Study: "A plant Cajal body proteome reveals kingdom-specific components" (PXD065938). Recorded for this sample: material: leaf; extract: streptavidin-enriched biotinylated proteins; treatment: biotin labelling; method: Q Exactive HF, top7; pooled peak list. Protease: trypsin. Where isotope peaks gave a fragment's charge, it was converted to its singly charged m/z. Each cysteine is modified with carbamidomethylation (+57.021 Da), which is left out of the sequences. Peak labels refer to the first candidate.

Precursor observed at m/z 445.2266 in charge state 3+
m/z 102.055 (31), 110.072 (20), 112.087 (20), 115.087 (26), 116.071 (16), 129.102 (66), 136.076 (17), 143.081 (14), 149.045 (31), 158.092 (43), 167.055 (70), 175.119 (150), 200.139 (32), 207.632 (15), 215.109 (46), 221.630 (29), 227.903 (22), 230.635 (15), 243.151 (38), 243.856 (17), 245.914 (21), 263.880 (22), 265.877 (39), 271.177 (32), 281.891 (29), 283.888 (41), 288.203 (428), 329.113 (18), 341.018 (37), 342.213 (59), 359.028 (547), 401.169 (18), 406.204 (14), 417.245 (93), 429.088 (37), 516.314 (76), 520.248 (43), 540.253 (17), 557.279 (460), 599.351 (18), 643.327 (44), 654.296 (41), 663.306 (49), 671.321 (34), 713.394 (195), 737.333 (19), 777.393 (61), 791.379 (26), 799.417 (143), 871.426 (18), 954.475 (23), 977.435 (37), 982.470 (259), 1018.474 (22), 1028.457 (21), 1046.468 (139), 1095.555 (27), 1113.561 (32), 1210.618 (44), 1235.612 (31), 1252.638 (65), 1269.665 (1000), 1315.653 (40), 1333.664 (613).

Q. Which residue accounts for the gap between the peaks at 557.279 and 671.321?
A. The peaks are 114.042 apart, matching asparagine (N) with residue mass 114.043.

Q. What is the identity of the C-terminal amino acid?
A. Arginine, i.e. R.

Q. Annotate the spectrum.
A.
- 175.119: y1
- 288.203: y2
- 417.245: y3
- 516.314: y4
- 777.393: y6
- 221.630: b3 2+
- 557.279: b4
- 671.321: b5
- 1046.468: b8
- 158.092: y1-NH3
- 271.177: y2-NH3
- 599.351: y5-CH4SO
- 713.394: y6-CH4SO
- 1113.561: y9-CH4SO
- 540.253: b4-NH3
- 654.296: b5-NH3
- 401.169: b6-NH3 2+
- 982.470: b8-CH4SO
- 1028.457: b8-H2O
- 1095.555: b9-CH4SO
- 643.327: a5
- 1018.474: a8
- 1333.664: prec
- 102.055: imm. E
- 112.087: imm. R-NH3

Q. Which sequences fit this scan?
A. RREDNM[Oxidation]VEIR (99%)

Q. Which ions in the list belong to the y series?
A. y1, y2, y3, y4 and y6.

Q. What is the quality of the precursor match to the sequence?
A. That is an error of +0.9 ppm, since the calculated m/z is 445.2262.